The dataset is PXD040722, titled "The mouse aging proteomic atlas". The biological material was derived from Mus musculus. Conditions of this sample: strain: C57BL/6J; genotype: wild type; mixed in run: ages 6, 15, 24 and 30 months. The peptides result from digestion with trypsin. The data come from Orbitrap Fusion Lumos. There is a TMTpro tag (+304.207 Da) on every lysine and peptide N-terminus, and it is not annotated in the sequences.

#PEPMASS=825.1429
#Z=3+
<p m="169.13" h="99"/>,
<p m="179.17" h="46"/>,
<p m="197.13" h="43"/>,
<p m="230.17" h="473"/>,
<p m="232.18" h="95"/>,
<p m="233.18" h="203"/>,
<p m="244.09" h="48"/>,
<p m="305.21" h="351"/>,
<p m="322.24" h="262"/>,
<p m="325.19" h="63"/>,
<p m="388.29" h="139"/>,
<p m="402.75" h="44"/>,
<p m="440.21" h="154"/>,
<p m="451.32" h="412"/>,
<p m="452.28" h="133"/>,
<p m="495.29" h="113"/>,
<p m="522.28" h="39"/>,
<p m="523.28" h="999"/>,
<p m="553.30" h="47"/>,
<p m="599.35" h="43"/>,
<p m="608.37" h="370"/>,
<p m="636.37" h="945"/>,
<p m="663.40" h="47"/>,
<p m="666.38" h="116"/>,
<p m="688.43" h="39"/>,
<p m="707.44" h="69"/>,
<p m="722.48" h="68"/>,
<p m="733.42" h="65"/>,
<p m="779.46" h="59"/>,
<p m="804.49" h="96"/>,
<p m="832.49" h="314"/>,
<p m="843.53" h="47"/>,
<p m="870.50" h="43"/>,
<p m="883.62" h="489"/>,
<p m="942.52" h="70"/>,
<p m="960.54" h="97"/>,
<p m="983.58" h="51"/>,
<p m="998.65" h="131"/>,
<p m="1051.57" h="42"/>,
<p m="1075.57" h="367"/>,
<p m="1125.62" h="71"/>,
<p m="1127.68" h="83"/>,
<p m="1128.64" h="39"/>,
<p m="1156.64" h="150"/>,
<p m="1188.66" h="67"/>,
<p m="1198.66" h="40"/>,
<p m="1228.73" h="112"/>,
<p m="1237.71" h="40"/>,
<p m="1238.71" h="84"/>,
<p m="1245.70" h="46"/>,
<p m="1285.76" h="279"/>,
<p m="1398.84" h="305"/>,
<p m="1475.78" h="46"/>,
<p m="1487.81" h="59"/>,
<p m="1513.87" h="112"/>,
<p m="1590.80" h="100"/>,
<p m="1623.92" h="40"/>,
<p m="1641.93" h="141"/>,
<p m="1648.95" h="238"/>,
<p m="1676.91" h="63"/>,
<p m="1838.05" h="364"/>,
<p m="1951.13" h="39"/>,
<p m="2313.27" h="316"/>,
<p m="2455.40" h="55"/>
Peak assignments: 169.13 [int. PV-CO], 197.13 [int. PV], 244.09 [int. QD], 305.21 [cleaved tag], 325.19 [int. PVQ], 440.21 [int. PVQD], 451.32 [y1], 495.29 [a1], 523.28 [b1], 553.30 [int. PVQDL], 608.37 [a2], 636.37 [b2], 733.42 [b3], 804.49 [a4], 832.49 [b4], 883.62 [y2], 960.54 [b5], 998.65 [y3], 1075.57 [b6], 1127.68 [y4], 1188.66 [b7], 1228.73 [y5], 1285.76 [y6], 1398.84 [y7], 1475.78 [b10], 1513.87 [y8], 1590.80 [b11], 1623.92 [y9-H2O], 1641.93 [y9], 1838.05 [y11], 1951.13 [y12]
First choice: W(diox)LPVQDLGTEDKK (90%)
PTMs: dioxidation on W1; Formula: C93[13C]21H184N20[15N]6O33; Precursor mass error: +0.9 ppm; Share of listed intensity explained: 67%; Cleavages seen: 12 of 12; Precursor neutral mass: 2472.407 Da; Residues the ladder does not order: none